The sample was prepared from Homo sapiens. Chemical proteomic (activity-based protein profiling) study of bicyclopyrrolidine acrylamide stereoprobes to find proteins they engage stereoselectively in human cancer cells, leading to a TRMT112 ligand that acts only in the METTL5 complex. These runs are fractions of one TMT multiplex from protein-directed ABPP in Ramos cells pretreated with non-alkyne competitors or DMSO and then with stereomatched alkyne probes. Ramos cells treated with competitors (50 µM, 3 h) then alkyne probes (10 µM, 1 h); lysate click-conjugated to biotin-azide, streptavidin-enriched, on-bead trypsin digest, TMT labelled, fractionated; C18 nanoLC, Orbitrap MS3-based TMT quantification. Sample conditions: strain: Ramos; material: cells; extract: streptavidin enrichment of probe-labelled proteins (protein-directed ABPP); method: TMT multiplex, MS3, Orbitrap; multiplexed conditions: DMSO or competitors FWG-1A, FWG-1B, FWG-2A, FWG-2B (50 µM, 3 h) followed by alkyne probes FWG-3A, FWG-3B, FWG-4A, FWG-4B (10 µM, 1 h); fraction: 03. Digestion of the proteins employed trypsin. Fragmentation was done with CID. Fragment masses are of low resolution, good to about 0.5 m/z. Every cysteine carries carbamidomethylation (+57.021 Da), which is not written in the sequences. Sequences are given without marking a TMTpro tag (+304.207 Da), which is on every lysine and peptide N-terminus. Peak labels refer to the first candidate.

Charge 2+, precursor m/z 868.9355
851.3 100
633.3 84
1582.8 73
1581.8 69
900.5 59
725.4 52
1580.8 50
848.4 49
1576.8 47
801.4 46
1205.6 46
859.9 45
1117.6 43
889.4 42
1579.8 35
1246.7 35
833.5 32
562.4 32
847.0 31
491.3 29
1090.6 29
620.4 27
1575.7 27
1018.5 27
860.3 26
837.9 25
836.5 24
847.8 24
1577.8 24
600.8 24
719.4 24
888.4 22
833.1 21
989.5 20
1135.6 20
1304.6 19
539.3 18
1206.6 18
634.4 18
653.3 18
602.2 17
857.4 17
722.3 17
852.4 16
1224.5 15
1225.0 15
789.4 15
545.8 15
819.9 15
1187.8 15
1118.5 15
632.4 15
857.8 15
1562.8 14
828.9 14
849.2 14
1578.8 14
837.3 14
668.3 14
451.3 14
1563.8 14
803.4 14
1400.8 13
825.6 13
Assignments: y7 at 889.4, y8 at 1018.5, y9 at 1117.6, y10 at 1246.7, b2 at 491.3, b3 at 620.4, b4 at 719.4, b5 at 848.4, b8 at 1135.6, b11 at 1562.8, y4 or b3-H2O at 602.2, parent-H2O^2 at 859.9, b5 isotope at 849.2, b11 isotope at 1563.8
Peptide candidates: {"GQ[+0.9840]EVETSVTYYR": "highly likely, 95%"}
Modified residues: deamidation on Q2; Molecular formula: C70[13C]7H118N16[15N]2O27; Theoretical neutral mass: 1735.8589 Da; Precursor mass error: -1.4 ppm; Intensity explained: 22%; Cleavages seen: 6 of 11; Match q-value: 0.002; Order not fixed by the main ion series: G1-Q2, T6-V8, T9-Y11